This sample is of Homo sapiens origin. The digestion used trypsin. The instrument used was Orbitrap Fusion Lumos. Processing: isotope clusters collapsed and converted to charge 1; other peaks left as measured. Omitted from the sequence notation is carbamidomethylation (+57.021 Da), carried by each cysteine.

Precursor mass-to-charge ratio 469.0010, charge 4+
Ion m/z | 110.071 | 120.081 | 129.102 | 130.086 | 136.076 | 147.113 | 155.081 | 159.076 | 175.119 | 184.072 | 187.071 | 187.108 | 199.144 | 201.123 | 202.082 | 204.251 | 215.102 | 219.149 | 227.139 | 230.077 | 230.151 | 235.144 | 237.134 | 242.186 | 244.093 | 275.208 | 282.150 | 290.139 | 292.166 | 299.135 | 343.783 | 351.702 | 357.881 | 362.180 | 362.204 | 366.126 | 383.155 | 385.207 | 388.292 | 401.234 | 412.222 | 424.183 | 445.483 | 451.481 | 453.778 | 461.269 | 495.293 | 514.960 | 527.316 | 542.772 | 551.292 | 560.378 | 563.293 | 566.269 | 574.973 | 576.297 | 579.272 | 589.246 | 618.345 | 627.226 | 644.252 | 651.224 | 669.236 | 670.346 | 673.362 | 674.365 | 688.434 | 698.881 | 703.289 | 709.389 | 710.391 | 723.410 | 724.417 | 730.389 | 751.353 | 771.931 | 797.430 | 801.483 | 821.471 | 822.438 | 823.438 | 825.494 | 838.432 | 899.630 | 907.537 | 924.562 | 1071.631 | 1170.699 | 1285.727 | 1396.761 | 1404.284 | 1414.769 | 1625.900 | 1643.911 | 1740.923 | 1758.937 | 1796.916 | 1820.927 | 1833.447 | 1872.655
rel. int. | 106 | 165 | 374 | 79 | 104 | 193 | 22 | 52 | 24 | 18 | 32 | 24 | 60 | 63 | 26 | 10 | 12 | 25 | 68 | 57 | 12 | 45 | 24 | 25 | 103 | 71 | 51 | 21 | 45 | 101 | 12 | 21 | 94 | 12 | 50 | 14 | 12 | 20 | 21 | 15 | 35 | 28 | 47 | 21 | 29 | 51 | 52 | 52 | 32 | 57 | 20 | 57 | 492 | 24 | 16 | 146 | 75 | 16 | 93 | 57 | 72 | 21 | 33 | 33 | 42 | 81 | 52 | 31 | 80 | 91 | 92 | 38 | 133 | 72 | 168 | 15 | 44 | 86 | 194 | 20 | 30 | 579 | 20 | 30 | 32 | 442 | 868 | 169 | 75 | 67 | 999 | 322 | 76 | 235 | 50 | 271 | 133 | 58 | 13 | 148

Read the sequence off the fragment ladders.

The precursor sits at m/z 469.0010 with charge 4+, so the neutral mass is 1871.975 Da.

The y ions, taken from the C-terminus, build up from water plus a proton (19.018):
y1 147.113: +128.095 = K
y2 275.208: +128.095 = K
y3 388.292: +113.084 = L/I
y5 560.378: +172.086 = a gap (could be A + T, in either order)
y6 688.434: +128.056 = Q
y7 825.494: +137.060 = H
y8 924.562: +99.068 = V
y9 1071.631: +147.069 = F
y10 1170.699: +99.068 = V
y11 1285.727: +115.028 = D
y12 1414.769: +129.042 = E
y14 1643.911: +229.142 = a gap (could be K + T, in either order)
y15 1758.937: +115.026 = D
Final y -> MH+: 114.05 = N

b fragments, read from the N-terminus, starting with one proton (1.007):
b2 230.077: +229.070 = a gap (could be D + N, in either order)
b? 703.289: +473.212 = residues left unassigned

Putting the steps together: ND[gap 229.142]EDVFVHQ[gap 172.086]LKK. This is not a full sequence. Any L could be I.

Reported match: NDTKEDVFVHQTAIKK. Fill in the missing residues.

TK accounts for the 229.142 gap (calc. 229.143).
TA accounts for the 172.086 gap (calc. 172.085).
The whole peptide comes to 1871.974 Da, against 1871.975 measured.

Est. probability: 99%
Assignments:
immonium H: 110.07
immonium F: 120.08
y1-H2O: 129.10
y1-NH3: 130.09
y1: 147.11
internal-DV-CO: 187.11
a2: 202.08
internal-DV: 215.10
b2: 230.08
y6+++: 230.15
internal-VH: 237.13
internal-IK: 242.19
y2: 275.21
y9+++: 357.88
y3: 388.29
y8-H2O++: 453.78
y13+++: 514.96
y9-H2O++: 527.32
y5: 560.38
b15+++: 576.30
y6: 688.43
y12-H2O++: 698.88
b6: 703.29
y13++: 771.93
y7: 825.49
y8-NH3: 907.54
y8: 924.56
y9: 1071.63
y10: 1170.70
y11: 1285.73
y12-H2O: 1396.76
y12: 1414.77
y14-H2O: 1625.90
y14: 1643.91
y15-H2O: 1740.92
y15: 1758.94